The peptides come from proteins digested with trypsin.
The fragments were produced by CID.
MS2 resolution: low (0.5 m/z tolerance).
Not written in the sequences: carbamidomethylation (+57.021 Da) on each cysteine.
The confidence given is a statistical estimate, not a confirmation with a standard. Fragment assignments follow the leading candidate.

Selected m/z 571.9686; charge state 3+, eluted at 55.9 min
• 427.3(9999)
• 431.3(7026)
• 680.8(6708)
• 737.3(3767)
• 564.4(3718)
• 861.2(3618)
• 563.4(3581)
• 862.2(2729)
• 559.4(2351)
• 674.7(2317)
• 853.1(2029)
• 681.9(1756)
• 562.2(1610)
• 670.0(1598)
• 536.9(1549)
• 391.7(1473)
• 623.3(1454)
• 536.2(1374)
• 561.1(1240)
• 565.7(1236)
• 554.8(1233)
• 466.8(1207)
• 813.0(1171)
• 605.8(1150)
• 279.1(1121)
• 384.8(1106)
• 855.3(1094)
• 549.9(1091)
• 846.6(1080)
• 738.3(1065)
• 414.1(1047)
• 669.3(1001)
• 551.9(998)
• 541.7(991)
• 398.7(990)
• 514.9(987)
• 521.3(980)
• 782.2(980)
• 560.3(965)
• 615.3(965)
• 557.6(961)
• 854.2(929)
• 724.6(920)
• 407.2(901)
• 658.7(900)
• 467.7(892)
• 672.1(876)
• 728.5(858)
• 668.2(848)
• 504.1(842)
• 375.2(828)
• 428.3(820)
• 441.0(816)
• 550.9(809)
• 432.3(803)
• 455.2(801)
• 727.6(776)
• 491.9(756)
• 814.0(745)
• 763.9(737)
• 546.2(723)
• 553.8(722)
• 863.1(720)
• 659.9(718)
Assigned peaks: y3 +SIR = 375.2 | y7 = 861.2 | y7++ = 431.3 | y10++ +ANA = 559.4 | b6 = 668.2 | b7++ +N = 391.7 | b8++ +A = 427.3 | b11++ +PFL = 605.8 | y8++ or b9-H2O++ = 466.8
Call: RLDDPANAPFLESIR
Reliability: 99%
Mods: none
Molecular formula: C75H120N22O24
Theoretical neutral mass: 1712.8846 Da
Precursor error: -0.4 ppm
Bond coverage: 6 of 14
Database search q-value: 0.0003
Precursor neutral mass: 1712.884 Da
Stretches of unproven order: R1-P5, P9-L11, S13-R15